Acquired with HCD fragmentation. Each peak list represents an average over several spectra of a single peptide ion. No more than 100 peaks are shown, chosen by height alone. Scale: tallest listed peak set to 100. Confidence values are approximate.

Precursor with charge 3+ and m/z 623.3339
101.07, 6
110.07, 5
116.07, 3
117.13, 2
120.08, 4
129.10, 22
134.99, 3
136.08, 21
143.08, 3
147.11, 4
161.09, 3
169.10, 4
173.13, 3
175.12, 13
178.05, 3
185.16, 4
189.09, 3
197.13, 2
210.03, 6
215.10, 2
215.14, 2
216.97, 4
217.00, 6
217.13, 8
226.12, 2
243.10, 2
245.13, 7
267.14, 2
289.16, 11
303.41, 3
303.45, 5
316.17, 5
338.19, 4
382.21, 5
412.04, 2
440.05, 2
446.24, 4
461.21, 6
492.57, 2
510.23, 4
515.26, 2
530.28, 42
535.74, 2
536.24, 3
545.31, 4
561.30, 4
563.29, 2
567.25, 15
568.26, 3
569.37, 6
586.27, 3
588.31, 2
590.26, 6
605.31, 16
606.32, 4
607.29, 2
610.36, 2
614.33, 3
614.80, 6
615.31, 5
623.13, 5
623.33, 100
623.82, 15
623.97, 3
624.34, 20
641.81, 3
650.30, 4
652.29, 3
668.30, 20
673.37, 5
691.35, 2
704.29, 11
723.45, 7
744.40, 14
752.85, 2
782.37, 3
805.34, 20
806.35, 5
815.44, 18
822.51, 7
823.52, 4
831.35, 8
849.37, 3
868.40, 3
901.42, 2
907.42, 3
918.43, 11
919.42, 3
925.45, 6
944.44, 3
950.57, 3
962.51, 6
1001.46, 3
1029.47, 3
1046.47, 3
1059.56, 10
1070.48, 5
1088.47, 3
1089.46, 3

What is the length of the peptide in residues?
Residue count: 17.

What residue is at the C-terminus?
Residue: arginine (R).

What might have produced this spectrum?
VLKEVPGVQLTNEGDNR - 99%

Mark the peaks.
  175.12 y1
  289.16 y2
  461.21 y4
  590.26 y5
  704.29 y6
  805.34 y7
  918.43 y8
  1046.47 y9
  650.30 y12^2
  569.37 b5
  723.45 b7
  822.51 b8
  950.57 b9
  901.42 y8-NH3
  1029.47 y9-NH3
  641.81 y12-NH3^2
  691.35 y13-NH3^2
  185.16 a2
  623.33 p^3
  382.21 internal-PGVQ
  101.07 imm Q
  806.35 y7 M+1
  823.52 b8 M+1
  919.42 y8 M+1